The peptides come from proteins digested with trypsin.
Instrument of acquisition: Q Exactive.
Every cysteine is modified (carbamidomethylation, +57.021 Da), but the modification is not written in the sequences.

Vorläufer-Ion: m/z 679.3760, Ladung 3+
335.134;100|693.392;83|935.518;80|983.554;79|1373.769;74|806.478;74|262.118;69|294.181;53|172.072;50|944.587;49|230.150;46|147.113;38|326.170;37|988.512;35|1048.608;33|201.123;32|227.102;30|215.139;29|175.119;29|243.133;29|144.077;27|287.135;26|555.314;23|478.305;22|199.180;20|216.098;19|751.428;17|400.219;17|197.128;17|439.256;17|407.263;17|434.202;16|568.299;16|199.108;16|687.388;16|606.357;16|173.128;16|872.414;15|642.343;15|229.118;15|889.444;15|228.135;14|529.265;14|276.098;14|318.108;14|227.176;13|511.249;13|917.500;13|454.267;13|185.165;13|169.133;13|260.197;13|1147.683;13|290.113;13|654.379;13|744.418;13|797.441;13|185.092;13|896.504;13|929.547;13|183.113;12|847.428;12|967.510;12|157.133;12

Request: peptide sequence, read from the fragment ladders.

Precursor at m/z 679.3760 and 3+, hence neutral mass 2035.106 Da.

From a start of water plus a proton (19.018), the y ions read from the C-terminal end:
y1 147.113: +128.095 = K
y2 294.181: +147.068 = F
y3 407.263: +113.082 = L/I
y4 478.305: +71.042 = A
y5 606.357: +128.052 = Q
y6 693.392: +87.035 = S
y7 806.478: +113.086 = L/I
y8 935.518: +129.040 = E
y9 1048.608: +113.090 = L/I
y10 1147.683: +99.075 = V
y12 1373.769: +226.086 = possibly E + P
Between the last y ion and the whole peptide (MH+): 662.34 = an open gap

b ladder as read from the N-terminus, with a proton (1.007) as the base:
b2 172.072: +171.065 = possibly G + N
b3 335.134: +163.062 = Y
b4 434.202: +99.068 = V
b 889.444: +455.242 = an open gap
b 988.512: +99.068 = V

b 434.202 plus y 1373.769 differs from the neutral mass plus two protons by 229.15 = possibly K + T

These steps get as far as [gap 171.065]YV[gap 229.15][gap 226.086]VLELSQALFK, leaving the gaps open. L stands for leucine or isoleucine, which have the same mass.

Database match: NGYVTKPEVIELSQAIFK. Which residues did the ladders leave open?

171.065 Da is NG, whose residues add up to 171.064.
229.15 Da is TK, whose residues add up to 229.143.
226.086 Da is PE, whose residues add up to 226.095.
The whole peptide comes to 2035.099 Da, against 2035.106 measured.

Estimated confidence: secure
Fragment annotation: y1 = 147.113; y2 = 294.181; y3 = 407.263; y4 = 478.305; y5 = 606.357; y6 = 693.392; y7 = 806.478; y8 = 935.518; y9 = 1048.608; y10 = 1147.683; y12 = 1373.769; y12²⁺ = 687.388; y13²⁺ = 751.428; b2 = 172.072; b3 = 335.134; b4 = 434.202; b8 = 889.444; b9 = 988.512; y8-H2O = 917.500; b3-NH3 = 318.108; b8-NH3 = 872.414; a2 = 144.077; int(VT-CO) = 173.128; int(VT-H2O) = 183.113; int(PE-CO) = 199.108; int(VT) = 201.123; int(IE-CO) = 215.139; int(SQ) = 216.098; int(PE) = 227.102; int(EV) = 229.118; int(TK) = 230.150; int(IE) = 243.133; int(SQA) = 287.135; int(PEV) = 326.170; int(LSQA) = 400.219; int(PEVI) = 439.256; int(KPEV) = 454.267; int(PEVIE) = 568.299